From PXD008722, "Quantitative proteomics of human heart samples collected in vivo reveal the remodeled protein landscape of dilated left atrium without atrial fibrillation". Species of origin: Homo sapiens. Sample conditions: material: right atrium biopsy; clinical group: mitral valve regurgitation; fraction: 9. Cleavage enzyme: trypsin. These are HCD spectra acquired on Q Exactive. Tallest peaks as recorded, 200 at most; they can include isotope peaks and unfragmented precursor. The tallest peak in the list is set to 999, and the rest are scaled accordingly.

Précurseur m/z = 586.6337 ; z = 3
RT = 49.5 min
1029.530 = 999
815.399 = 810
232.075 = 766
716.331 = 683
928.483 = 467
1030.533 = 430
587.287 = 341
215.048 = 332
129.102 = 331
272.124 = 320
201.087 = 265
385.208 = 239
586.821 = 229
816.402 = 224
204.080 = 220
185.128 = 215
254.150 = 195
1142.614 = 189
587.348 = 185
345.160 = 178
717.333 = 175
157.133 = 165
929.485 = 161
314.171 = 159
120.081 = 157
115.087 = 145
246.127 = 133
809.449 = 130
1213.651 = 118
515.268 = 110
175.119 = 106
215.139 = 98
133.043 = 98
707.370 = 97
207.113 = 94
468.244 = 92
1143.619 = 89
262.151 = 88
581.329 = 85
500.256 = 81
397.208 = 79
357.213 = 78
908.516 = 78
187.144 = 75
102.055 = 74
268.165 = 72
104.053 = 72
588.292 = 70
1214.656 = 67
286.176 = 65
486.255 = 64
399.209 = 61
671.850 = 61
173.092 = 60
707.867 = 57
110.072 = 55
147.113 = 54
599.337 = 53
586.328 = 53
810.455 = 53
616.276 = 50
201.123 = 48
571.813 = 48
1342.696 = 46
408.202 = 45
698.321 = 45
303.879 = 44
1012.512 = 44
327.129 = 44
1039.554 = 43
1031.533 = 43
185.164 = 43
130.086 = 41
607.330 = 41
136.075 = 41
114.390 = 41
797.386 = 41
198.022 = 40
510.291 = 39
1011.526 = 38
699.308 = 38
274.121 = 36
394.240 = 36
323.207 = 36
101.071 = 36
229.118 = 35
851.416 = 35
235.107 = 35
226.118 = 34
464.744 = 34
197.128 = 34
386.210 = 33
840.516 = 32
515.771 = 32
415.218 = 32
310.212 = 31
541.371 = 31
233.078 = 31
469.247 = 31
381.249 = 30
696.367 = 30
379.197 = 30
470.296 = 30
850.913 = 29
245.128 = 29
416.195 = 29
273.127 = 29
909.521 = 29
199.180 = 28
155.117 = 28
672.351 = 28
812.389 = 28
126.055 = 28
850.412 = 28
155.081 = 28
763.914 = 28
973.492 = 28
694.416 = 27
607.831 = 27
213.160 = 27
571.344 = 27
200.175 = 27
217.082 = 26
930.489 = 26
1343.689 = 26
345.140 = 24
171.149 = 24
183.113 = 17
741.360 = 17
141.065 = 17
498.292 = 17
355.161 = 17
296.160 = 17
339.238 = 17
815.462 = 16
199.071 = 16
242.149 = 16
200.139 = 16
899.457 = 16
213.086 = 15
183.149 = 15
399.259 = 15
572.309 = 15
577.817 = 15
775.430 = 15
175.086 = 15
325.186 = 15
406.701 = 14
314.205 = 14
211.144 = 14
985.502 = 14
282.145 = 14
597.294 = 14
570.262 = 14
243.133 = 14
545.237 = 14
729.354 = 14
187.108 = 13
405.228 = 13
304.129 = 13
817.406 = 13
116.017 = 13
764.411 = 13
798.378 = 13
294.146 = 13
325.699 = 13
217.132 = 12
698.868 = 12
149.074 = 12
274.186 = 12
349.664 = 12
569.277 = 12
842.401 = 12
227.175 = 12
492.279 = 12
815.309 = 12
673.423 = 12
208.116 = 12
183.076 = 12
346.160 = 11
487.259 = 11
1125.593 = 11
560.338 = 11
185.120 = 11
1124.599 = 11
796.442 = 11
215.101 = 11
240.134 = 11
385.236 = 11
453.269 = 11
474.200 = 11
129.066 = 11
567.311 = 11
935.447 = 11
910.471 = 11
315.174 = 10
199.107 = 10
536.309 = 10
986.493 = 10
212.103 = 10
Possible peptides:
#1 AC(cam)LAEAITLVESTHSR	confident, 99%
Modified residues: carbamidomethylation on C2; Calculated monoisotopic mass: 1756.8778 Da; Backbone bonds with an ion: 14 of 15; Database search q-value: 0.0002; Species: Homo sapiens; Order not shown by the fragments: A1-C2
Fragment ions: 175.119 y_1, 262.151 y_2, 399.209 y_3, 500.256 y_4, 294.146 y_5^2, 716.331 y_6, 815.399 y_7, 408.202 y_7^2, 928.483 y_8, 464.744 y_8^2, 1029.530 y_9, 515.268 y_9^2, 1142.614 y_10, 571.813 y_10^2, 1213.651 y_11, 607.330 y_11^2, 1342.696 y_12, 671.850 y_12^2, 707.370 y_13^2, 763.914 y_14^2, 232.075 b_2, 345.160 b_3, 416.195 b_4, 545.237 b_5, 616.276 b_6, 729.354 b_7, 569.277 y_5-H2O, 570.262 y_5-NH3, 698.321 y_6-H2O, 699.308 y_6-NH3, 349.664 y_6-H2O^2, 797.386 y_7-H2O, 798.378 y_7-NH3, 910.471 y_8-H2O, 1011.526 y_9-H2O, 1012.512 y_9-NH3, 1124.599 y_10-H2O, 1125.593 y_10-NH3, 812.389 b_8-H2O, 204.080 a_2, 157.133 int(LA-CO), 173.092 int(AE-CO), 183.076 int(AE-H2O), 185.128 int(LA), 185.164 int(LV-CO), 187.144 int(IT-CO), 197.128 int(IT-H2O), 199.071 int(ES-H2O), 201.087 int(AE), 201.123 int(VE-CO), 213.160 int(LV), 215.139 int(IT), 217.082 int(ES), 229.118 int(VE), 246.127 int(C(cam)L-CO), 268.165 int(AIT-H2O), 272.124 int(AEA), 274.121 int(C(cam)L), 286.176 int(AIT), 296.160 int(LAE-H2O), 314.171 int(LAE), 314.205 int(TLV), 385.208 int(LAEA), 399.259 int(AITL), 415.218 int(EAIT), 474.200 int(C(cam)LAE), 102.055 imm. E, 110.072 imm. H, 133.043 imm. C(cam), 233.078 b_2 13C, 273.127 int(AEA) 13C, 315.174 int(LAE) 13C, 346.160 b_3 13C, 386.210 int(LAEA) 13C, 515.771 y_9^2 13C, 572.309 y_10^2 13C, 607.831 y_11^2 13C, 672.351 y_12^2 13C, 707.867 y_13^2 13C, 717.333 y_6 13C, 764.411 y_14^2 13C, 816.402 y_7 13C, 817.406 y_7 13C2, 929.485 y_8 13C, 930.489 y_8 13C2, 1030.533 y_9 13C, 1031.533 y_9 13C2, 1143.619 y_10 13C, 1214.656 y_11 13C, 1343.689 y_12 13C